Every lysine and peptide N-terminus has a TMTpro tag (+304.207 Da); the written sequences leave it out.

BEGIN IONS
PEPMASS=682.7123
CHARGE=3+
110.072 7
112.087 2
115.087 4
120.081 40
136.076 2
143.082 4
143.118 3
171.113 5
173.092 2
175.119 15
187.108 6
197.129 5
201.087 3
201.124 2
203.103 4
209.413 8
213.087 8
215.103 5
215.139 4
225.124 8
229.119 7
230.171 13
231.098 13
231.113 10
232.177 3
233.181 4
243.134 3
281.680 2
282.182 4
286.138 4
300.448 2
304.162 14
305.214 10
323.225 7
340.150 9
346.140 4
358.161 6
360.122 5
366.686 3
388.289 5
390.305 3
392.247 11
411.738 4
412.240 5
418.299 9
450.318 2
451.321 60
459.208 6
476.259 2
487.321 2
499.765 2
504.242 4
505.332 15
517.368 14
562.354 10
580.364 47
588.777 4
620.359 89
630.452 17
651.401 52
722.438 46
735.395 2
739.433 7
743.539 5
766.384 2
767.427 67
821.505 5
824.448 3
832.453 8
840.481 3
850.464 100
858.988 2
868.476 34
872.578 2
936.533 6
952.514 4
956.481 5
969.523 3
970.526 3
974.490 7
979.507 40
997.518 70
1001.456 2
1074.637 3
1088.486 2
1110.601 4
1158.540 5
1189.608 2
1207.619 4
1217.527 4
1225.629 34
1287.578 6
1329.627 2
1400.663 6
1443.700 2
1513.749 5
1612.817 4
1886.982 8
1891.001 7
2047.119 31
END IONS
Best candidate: SLDFTELDVAAEK
Assignment confidence: 99%
Modified residues: only the fixed ones
Chemical formula: C79[13C]14H150N16[15N]4O30
Monoisotopic mass: 2045.1178 Da
Bond coverage: 12 of 12
Taxon: Homo sapiens
Peaks accounted for:
int(AA-CO) 115.087
Imm-F 120.081
int(AA) 143.082
int(VA-CO) 143.118
int(VA) 171.113
int(AE-CO) 173.092
int(DV-CO) 187.108
int(AE) 201.087
int(LD-CO) 201.124
int(TE-CO) 203.103
int(TE-H2O) 213.087
int(DV) 215.103
int(EL-CO) 215.139
int(EL-H2O) 225.124
int(LD) 229.119
int(TE) 231.098
int(EL) 243.134
y2-H2O²⁺ 281.680
intact tag 305.214
int(ELD-H2O) 340.150
int(ELD) 358.161
b1 392.247
y1 451.321
int(TELD) 459.208
b2-H2O 487.321
b2 505.332
y2-H2O 562.354
y2 580.364
b3 620.359
y3 651.401
y4 722.438
a4 739.433
b4 767.427
y5 821.505
a5 840.481
b5-H2O 850.464
b5 868.476
y6 936.533
a6 969.523
a6 13C 970.526
b6-H2O 979.507
b6 997.518
b7 1110.601
b8-H2O 1207.619
b8 1225.629

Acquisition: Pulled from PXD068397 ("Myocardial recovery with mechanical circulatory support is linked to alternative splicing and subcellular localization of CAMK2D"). The biological source of the sample is Homo sapiens. Digestion: trypsin. The experiment used Q Exactive HF-X as its mass spectrometer. These are deconvoluted peaks, so an ion of higher charge, the precursor included, can appear at its 1+ m/z.